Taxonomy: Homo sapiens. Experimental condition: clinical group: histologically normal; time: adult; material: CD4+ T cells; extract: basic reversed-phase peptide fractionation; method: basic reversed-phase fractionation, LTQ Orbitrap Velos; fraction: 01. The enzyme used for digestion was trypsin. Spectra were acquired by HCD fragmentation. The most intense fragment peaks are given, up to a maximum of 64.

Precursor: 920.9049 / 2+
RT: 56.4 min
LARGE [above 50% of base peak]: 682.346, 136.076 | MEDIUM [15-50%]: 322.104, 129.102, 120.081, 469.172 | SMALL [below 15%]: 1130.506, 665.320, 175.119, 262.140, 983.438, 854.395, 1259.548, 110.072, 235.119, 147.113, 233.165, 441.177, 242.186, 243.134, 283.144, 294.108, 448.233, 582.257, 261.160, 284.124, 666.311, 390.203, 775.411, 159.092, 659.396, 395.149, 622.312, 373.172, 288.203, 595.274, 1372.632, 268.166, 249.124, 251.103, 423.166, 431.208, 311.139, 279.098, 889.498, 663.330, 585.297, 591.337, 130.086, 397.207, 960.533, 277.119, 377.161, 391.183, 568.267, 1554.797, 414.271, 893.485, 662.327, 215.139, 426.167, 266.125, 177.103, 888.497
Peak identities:
175.119,y1 +R
288.203,y2 +L
448.233,y3 +C[+57.0215]
585.297,y4 +H
682.346,y5 +P
854.395,y7 +GD
983.438,y8 +E
1130.506,y9 +F
1259.548,y10 +E
1372.632,y11 +L
322.104,b2 +[+43.0058]-DY
469.172,b3 +F
582.257,b4 +L
431.208,y3-NH3
568.267,y4-NH3
665.320,y5-NH3
294.108,a2
441.177,a3
215.139,LE-CO internal
233.165,FL-CO internal
235.119,PH internal
243.134,LE internal
249.124,EF-CO internal
261.160,FL internal
277.119,EF internal
283.144,YF-CO internal
311.139,YF internal
390.203,FLE internal
395.149,PHC[+57.0215] internal
110.072,immonium H
120.081,immonium F
136.076,immonium Y
Sequences that fit:
1) [+43.0058]-DYFLEFEGDPHC[+57.0215]LR: 0.99
Monoisotopic mass: 1839.7886 Da | Precursor error: +3.6 ppm | Intensity explained: 75% | Bonds covered: 11 of 13 | Taxon: Homo sapiens | Order not shown by the fragments: D1-Y2, G8-D9